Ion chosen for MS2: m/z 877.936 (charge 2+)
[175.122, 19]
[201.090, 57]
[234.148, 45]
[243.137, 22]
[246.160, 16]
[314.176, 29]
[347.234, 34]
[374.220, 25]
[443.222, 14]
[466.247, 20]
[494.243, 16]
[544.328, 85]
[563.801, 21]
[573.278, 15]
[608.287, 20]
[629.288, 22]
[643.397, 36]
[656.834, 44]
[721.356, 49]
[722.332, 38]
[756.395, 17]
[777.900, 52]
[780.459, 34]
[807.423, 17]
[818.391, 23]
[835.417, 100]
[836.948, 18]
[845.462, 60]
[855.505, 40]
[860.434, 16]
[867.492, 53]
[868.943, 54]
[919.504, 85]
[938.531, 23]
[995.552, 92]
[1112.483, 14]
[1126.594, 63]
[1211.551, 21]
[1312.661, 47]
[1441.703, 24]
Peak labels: 175.122 = y1 | 246.160 = y2 | 374.220 = y3 | 544.328 = y5 | 643.397 = y6 | 780.459 = y7 | 867.492 = y8 | 938.531 = y9 | 995.552 = y10 | 1126.594 = y11 | 563.801 = y11²⁺ | 1312.661 = y13 | 656.834 = y13²⁺ | 1441.703 = y14 | 721.356 = y14²⁺ | 777.900 = y15²⁺ | 201.090 = b2 | 314.176 = b3 | 443.222 = b4 | 629.288 = b6 | 1112.483 = b11 | 1211.551 = b12 | 868.943 = precursor-H2O²⁺
Candidates, best first:
1. AEIEGEMGASHVGLQAR [probable]
Chemical formula: C72H119N23O26S; Bond coverage: 13 of 16; Measured neutral mass: 1753.857 Da
Looks chimeric with: IENHNNIPTM[Oxidation]NILSK/2 at m/z 877.46, with 234.148 = y2 | 243.137 = b2 | 347.234 = y3 | 494.243 = b4 | 608.287 = b5 | 722.332 = b6 | 835.417 = b7 | 919.504 = y8

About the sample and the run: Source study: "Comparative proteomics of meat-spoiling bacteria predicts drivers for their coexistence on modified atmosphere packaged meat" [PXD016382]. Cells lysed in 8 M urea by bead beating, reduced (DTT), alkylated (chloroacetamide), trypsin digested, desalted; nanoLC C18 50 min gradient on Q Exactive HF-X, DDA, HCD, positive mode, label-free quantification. Sample details: material: bacterial cells; medium: meat simulation medium; time: exponential growth phase. Cleaved with trypsin. Fragmentation was carried out by HCD, with Q Exactive HF-X as the instrument.